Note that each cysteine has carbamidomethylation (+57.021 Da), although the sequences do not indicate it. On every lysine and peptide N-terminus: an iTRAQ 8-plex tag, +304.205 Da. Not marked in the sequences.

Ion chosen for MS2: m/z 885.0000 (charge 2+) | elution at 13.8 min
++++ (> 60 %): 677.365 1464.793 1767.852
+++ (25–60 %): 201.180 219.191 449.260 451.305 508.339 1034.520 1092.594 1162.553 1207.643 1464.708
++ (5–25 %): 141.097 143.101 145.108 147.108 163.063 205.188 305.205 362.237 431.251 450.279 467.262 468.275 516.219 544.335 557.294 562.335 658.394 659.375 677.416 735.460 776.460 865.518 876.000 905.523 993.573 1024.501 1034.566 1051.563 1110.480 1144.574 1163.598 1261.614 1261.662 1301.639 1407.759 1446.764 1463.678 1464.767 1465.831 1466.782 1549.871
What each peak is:
508.339 → y2
735.460 → y4
1207.643 → y8
1407.759 → y10
362.237 → b1
449.260 → b2
677.365 → b4
776.460 → b5
1034.520 → b7
1261.662 → b9
431.251 → b2-H2O
544.335 → b3-H2O
659.375 → b4-H2O
1144.574 → b8-H2O
1301.639 → b10-NH3
876.000 → prec-H2O 2+
Match: GSLDVEEQVGK
Conf.: 0.99
Alternatives: none
Chemical formula: C62[13C]14H129N19[15N]2O26 | Precursor mass error: +1.5 ppm | Bond coverage: 7 of 10 | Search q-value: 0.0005 | Neutral mass: 1767.985 Da

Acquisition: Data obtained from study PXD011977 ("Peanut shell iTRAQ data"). This sample is of Arachis hypogaea origin. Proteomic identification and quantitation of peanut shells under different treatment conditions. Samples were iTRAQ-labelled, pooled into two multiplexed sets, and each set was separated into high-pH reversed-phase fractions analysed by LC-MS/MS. The sample: run type: fraction series; material: shell; extract: high-pH reversed-phase peptide fraction; itraq channels: mixed treatment conditions. The proteins had been digested by trypsin. Instrument of acquisition: TripleTOF 5600.